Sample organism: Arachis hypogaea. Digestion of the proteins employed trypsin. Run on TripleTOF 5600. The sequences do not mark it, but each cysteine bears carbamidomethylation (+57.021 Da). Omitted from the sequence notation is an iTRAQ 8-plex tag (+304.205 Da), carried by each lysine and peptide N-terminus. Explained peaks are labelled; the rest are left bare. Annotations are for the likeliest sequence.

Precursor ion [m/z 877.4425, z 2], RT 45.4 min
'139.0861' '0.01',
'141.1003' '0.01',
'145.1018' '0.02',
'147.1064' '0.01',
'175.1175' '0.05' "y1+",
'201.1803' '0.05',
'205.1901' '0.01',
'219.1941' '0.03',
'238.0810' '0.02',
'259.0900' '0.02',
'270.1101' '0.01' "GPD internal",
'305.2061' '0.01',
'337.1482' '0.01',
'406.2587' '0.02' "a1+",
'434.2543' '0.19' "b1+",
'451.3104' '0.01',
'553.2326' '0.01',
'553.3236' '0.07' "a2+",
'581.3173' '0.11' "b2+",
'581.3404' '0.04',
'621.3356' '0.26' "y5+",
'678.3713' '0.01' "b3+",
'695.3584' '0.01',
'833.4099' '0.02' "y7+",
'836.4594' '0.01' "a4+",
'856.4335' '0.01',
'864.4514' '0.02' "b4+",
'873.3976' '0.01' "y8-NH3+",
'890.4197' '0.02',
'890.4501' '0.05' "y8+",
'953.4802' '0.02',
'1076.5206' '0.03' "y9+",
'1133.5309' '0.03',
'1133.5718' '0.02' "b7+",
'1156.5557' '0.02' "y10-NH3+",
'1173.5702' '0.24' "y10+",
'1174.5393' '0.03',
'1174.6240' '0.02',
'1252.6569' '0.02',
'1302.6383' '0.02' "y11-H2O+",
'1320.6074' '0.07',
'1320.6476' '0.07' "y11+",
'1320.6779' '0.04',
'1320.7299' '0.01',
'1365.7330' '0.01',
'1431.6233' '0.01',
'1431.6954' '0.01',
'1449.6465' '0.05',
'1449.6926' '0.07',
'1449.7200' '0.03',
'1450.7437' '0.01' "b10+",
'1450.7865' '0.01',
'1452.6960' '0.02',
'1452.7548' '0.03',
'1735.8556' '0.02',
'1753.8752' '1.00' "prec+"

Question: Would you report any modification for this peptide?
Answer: No reportable modification.

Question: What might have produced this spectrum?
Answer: EFPWGPDGLFER
Assignment confidence: 99%

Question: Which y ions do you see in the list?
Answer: y1, y5, y7, y8, y9, y10 and y11.

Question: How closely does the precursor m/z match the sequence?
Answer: We calculate m/z 877.4462, so the error is -4.2 ppm.